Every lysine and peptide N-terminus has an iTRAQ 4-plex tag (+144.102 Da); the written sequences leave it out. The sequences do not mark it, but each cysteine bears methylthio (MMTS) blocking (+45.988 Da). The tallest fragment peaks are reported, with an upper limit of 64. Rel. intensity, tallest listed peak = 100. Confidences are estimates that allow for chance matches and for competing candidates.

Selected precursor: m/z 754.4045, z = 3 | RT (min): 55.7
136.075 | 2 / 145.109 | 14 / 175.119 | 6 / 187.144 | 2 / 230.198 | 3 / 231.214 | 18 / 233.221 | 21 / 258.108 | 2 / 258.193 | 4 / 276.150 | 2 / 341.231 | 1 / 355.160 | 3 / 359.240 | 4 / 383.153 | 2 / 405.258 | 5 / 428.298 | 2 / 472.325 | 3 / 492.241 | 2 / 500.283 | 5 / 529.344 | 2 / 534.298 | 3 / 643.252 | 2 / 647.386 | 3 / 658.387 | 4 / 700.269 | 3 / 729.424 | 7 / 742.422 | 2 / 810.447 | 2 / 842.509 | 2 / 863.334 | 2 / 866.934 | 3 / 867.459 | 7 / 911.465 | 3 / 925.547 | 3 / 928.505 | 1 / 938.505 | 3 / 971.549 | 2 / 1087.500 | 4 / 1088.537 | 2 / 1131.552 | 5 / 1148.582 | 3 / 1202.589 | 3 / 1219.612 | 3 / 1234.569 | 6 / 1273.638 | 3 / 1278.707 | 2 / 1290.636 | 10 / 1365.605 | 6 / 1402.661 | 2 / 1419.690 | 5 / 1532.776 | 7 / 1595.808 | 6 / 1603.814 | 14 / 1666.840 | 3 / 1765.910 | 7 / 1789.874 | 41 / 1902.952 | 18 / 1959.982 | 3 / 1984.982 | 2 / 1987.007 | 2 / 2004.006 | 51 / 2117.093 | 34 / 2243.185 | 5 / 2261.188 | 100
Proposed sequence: ITIGEALEAAGYSAGGRPVER
Probability correct: 99%
Other possibilities: nothing close
Mods: only the fixed ones
Elemental formula: C95[13C]3H161N28[15N]O32
Calculated mass: 2260.1933 Da
Cleavages seen: 12 of 20
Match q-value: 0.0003
Order not fixed by the main ion series: G11-R17, P18-E20
Labelled peaks: 136.075 = imm(Y), 145.109 = intact tag, 175.119 = y(1), 230.198 = a(1), 258.108 = internal-GEA, 258.193 = b(1), 341.231 = b(2)-H2O, 359.240 = b(2), 472.325 = b(3), 500.283 = y(4), 529.344 = b(4), 658.387 = b(5), 729.424 = b(6), 842.509 = b(7), 866.934 = y(17)++, 911.465 = y(9)-NH3, 971.549 = b(8), 1131.552 = y(11)-NH3, 1148.582 = y(11), 1202.589 = y(12)-NH3, 1219.612 = y(12), 1273.638 = y(13)-NH3, 1290.636 = y(13), 1402.661 = y(14)-NH3, 1419.690 = y(14), 1532.776 = y(15), 1603.814 = y(16), 1789.874 = y(18), 1902.952 = y(19), 2004.006 = y(20), 2261.188 = precursor

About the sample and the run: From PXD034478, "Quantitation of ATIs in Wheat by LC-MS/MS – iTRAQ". The study covers Triticum aestivum and Triticum turgidum subsp. durum. Flour extracted with 50% 1-propanol/Tris/DTT (total extractable protein), acetone precipitation, trypsin digestion, iTRAQ 4-plex labelling, high-pH RP fractionation into 12 fractions, nanoLC on PepMap C18 with Q Exactive HF DDA. Experimental condition: material: wholemeal flour (grain); extract: total extractable protein (50% 1-propanol, Tris-HCl, DTT), tryptic peptides; itraq mix: control cultivar (114, 116) and ATI-silenced line (115, 117). Protease for the digest: trypsin. Data acquired on Q Exactive HF.